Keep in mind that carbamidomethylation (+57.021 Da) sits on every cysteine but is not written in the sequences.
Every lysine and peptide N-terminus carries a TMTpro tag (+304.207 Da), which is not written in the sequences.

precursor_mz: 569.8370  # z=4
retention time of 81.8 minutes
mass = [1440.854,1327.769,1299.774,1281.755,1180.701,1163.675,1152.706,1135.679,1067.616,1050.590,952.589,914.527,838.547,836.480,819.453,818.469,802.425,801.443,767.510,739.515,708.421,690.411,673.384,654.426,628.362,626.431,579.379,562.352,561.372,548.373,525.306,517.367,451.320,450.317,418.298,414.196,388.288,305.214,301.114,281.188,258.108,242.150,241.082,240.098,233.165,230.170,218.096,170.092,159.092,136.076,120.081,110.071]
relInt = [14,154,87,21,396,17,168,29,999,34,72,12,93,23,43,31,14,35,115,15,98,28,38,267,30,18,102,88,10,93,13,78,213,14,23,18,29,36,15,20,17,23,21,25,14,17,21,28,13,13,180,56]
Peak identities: 110.071 (imm(H)) | 120.081 (imm(F)) | 240.098 (internal-QE-H2O) | 242.150 (internal-LQ) | 258.108 (internal-QE) | 301.114 (internal-AND) | 305.214 (whole tag) | 414.196 (internal-IAND) | 418.298 (b1) | 451.320 (y1) | 517.367 (b2) | 525.306 (b7-H2O++) | 561.372 (y2-H2O) | 562.352 (y2-NH3) | 579.379 (y2) | 626.431 (a3) | 654.426 (b3) | 690.411 (y3-H2O) | 708.421 (y3) | 739.515 (a4) | 767.510 (b4) | 818.469 (y4-H2O) | 819.453 (y4-NH3) | 836.480 (y4) | 838.547 (b5) | 952.589 (b6) | 1050.590 (b7-NH3) | 1067.616 (b7) | 1152.706 (a8) | 1163.675 (b8-NH3) | 1180.701 (b8) | 1299.774 (a9) | 1327.769 (b9) | 1440.854 (b10)
Peptide: IVHIANDLFLQEQK
How sure: almost certain, 99%
Other contenders: none
Elemental formula: C92[13C]14H172N22[15N]4O28; Error: +0.2 ppm; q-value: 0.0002

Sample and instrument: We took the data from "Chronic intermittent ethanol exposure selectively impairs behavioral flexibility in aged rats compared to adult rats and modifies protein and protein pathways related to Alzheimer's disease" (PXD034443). The material is from Rattus norvegicus. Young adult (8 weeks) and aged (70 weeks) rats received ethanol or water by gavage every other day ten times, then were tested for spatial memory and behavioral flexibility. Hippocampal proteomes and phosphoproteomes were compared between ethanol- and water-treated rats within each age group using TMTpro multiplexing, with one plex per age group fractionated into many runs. Experimental condition: material: hippocampus; time: young adult (8 weeks old at start); tmt mix: ethanol gavage and water gavage rats; fraction: 12. The peptides come from proteins digested with trypsin. The instrument used was Q Exactive HF.